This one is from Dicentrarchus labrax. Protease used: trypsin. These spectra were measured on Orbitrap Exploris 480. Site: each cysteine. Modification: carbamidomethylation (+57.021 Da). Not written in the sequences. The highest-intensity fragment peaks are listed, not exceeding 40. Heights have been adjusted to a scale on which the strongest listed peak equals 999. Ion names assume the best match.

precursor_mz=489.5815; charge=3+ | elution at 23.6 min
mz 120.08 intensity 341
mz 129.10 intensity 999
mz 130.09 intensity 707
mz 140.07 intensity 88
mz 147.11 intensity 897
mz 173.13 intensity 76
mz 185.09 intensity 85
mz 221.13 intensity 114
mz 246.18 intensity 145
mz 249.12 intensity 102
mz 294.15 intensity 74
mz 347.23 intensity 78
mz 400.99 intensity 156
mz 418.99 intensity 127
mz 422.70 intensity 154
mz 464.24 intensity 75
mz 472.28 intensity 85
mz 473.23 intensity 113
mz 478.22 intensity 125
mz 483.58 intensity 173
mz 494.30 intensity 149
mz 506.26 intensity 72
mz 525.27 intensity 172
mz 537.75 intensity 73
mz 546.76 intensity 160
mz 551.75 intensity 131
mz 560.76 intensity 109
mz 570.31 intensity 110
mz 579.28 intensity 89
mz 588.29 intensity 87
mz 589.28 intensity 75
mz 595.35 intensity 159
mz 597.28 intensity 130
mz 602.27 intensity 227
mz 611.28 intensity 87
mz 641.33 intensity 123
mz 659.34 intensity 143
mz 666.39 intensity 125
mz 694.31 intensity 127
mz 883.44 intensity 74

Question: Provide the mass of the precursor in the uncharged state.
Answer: M = (m/z − 1.00728) × 3 = 1465.723 Da.

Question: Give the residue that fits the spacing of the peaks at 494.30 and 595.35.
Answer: The step is 101.05; threonine (T) has residue mass 101.05 and matches it.

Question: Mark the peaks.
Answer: y1 +K at 147.11, y2 +V at 246.18, y3 +T at 347.23, y4 +F at 494.30, y5 +T at 595.35, y6 +A at 666.39, y8 +GC at 883.44, y9(2+) +K at 506.26, y10(2+) +K at 570.31, b6 at 641.33, b10(2+) at 560.76, b11(2+) +T at 611.28, y1-H2O at 129.10, y1-NH3 at 130.09, b9-H2O(2+) at 478.22, b10-H2O(2+) at 551.75, b11-H2O(2+) at 602.27, a2 at 185.09, precursor-H2O(3+) at 483.58, int(TF-CO) at 221.13, int(TF) at 249.12, immonium F at 120.08

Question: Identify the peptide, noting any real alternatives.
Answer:
  (-17.03)-QTDKKGCATFTVK (firm)

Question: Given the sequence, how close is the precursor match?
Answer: Compared with the calculated m/z (489.5818), the error amounts to -0.6 ppm.

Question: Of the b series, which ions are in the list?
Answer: b6, b10 and b11.

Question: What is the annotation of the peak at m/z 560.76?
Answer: The signal at m/z 560.76 corresponds to b10(2+), namely the first 10 residues (QTDKKGCATF), charge 2+.

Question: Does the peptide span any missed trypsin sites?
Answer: Number missed: 2, directly after K4 and K5.